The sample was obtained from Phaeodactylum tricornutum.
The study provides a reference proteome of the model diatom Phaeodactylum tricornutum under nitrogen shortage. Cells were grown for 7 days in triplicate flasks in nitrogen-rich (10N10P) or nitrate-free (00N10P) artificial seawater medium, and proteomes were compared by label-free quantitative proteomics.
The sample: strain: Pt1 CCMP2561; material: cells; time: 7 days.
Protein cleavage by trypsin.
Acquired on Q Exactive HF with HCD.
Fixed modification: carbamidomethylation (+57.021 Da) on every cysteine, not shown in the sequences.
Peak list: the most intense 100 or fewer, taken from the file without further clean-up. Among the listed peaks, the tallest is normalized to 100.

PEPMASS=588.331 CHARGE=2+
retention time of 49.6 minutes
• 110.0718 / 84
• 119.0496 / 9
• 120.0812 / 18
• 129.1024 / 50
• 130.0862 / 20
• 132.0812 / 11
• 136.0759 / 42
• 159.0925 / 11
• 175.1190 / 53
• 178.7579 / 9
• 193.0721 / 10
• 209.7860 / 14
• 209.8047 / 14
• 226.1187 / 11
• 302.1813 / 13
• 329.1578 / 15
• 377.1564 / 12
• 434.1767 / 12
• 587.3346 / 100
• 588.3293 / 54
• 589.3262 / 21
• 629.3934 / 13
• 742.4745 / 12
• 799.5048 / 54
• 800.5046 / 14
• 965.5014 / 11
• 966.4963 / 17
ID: [Gln->pyro-Glu]-QQHGLLLVER, 90%
Intensity explained: 44%
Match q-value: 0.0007
Protein: Plastid lipid-associated protein/fibrillin conserved domain-containing protein (PTTT1_LOCUS54028, A0A8J9SJ76)
Protein's organism: Phaeodactylum tricornutum
Residues whose order the peaks leave open: Q1-H3, L6-E9
What each peak is:
175.1190,y1
629.3934,y5
742.4745,y6
799.5048,y7
377.1564,b3
434.1767,b4
588.3293,p²⁺
110.0718,imm(H)
800.5046,y7 isotope